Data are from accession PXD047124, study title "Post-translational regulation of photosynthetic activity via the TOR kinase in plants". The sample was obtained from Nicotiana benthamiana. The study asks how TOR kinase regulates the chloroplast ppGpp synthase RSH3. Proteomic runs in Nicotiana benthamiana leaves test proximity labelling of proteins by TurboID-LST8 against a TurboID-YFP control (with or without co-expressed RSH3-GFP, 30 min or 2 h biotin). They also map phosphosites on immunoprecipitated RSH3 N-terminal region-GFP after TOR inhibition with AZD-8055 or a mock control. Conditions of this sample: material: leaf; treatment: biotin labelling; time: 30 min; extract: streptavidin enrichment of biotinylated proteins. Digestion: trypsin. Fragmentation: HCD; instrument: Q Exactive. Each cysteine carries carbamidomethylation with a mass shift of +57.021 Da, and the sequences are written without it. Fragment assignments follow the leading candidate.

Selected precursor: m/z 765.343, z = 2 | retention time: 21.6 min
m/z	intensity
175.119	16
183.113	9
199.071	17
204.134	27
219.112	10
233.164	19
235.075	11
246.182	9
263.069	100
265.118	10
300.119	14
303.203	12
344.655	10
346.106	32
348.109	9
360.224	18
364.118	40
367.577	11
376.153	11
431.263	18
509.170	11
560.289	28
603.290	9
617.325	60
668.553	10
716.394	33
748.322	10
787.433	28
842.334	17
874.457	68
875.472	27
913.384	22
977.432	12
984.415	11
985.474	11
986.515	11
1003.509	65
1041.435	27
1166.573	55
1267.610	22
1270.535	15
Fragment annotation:
| m/z | ion |
|---|---|
| 246.182 | y2 +VK |
| 360.224 | y3 +N |
| 431.263 | y4 +A |
| 617.325 | y6 +GE |
| 716.394 | y7 +V |
| 787.433 | y8 +A |
| 874.457 | y9 +S |
| 1003.509 | y10 +E |
| 1166.573 | y11 +Y |
| 1267.610 | y12 +T |
| 263.069 | b2 +M(+15.99)D |
| 364.118 | b3 +T |
| 199.071 | b2-CH4SO |
| 300.119 | b3-CH4SO |
| 346.106 | b3-H2O |
| 509.170 | b4-H2O |
| 235.075 | a2 |
| 265.118 | internal TY |
Leading candidate: M(+15.99)DTYESAVGEANVK
Confidence in the match: very high
PTMs: oxidation on M1
Intensity explained: 64%
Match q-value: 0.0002
Observed mass: 1528.671 Da
Order not fixed by the main ion series: M1-D2, G9-E10, V13-K14